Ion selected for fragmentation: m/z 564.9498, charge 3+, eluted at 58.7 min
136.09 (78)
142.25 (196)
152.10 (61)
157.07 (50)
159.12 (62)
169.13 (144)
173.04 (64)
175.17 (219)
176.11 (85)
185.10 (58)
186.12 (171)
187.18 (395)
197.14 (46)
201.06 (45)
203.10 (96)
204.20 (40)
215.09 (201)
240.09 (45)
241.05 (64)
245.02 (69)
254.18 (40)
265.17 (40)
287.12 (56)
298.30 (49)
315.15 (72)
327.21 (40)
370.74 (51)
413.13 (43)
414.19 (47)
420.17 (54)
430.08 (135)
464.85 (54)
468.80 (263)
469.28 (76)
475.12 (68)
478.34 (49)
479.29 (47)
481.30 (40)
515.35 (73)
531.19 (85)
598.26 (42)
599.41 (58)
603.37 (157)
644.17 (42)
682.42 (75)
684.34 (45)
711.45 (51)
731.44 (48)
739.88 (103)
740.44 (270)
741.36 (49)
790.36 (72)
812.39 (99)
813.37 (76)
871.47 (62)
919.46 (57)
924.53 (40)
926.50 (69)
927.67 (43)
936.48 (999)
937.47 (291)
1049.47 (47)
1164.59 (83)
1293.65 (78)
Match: ITGQEDIPVHQNWR
Probability: 99%
Modifications: none
Molecular formula: C74H113N23O23
Calculated monoisotopic mass: 1691.8380 Da
Matched intensity: 50%
Bonds covered: 10 of 13
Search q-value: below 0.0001
Source protein: phosphoglycerate mutase (2,3-diphosphoglycerate-dependent) (AB1Y20_011002, A0AB34IMS7)
Species: Prymnesium parvum
Precursor neutral mass: 1691.828 Da
Marked peaks: 157.07 (y1-H2O), 159.12 (immonium W), 175.17 (y1), 187.18 (a2), 197.14 (b2-H2O), 215.09 (b2), 254.18 (b3-H2O), 603.37 (y4), 644.17 (b6), 711.45 (y11++), 739.88 (y12++), 740.44 (y5), 741.36 (y5 13C), 790.36 (y13++), 919.46 (y7-NH3), 936.48 (y7), 937.47 (y7 13C), 1164.59 (y9), 1293.65 (y10)

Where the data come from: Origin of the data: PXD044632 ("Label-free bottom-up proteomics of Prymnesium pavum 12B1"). Sample species: Prymnesium parvum. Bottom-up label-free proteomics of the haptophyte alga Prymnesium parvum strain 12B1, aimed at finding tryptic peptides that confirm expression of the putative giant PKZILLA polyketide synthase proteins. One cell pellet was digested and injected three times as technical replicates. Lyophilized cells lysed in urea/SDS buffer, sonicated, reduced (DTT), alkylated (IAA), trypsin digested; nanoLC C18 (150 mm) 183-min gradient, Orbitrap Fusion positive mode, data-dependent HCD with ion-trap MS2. Sample details: strain: 12B1; material: lyophilized cell pellet; extract: tryptic peptides (urea/SDS lysate). Digest: trypsin. The spectra come from Orbitrap Fusion, and fragmentation was by HCD. Low-resolution MS/MS; allow 0.5 m/z on fragment masses.